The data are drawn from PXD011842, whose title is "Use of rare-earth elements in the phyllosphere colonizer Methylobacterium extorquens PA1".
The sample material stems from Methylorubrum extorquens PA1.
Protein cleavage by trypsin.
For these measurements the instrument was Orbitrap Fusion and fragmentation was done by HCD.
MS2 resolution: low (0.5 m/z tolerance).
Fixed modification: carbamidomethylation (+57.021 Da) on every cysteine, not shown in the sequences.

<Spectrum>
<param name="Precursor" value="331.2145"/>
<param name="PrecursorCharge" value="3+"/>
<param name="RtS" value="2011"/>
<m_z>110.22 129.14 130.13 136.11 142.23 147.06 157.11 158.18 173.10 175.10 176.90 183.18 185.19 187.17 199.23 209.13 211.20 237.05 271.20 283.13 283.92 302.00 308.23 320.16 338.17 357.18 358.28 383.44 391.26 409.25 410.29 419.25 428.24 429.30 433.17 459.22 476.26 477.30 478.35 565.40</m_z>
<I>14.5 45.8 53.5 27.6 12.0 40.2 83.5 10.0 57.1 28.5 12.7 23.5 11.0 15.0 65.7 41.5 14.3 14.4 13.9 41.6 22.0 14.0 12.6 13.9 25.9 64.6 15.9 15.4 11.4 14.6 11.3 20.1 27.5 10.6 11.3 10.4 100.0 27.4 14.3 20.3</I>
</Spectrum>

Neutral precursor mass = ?
990.622 Da = 3 × (m/z − 1.00728).

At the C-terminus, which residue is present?
Lysine (K)

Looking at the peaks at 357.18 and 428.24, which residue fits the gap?
A residue mass of 71.04, that of alanine (A), matches the observed gap of 71.06.

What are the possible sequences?
1) LITVHAPIK [99%]

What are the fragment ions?
110.22 [imm. H], 129.14 [y1-18], 147.06 [y1], 199.23 [a2], 209.13 [b2-18], 283.13 [y5^2+ or b5^2+], 357.18 [y3], 358.28 [y3 M+1], 383.44 [y7^2+], 428.24 [y4], 429.30 [y4 M+1], 565.40 [y5]

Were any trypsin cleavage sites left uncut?
None were missed.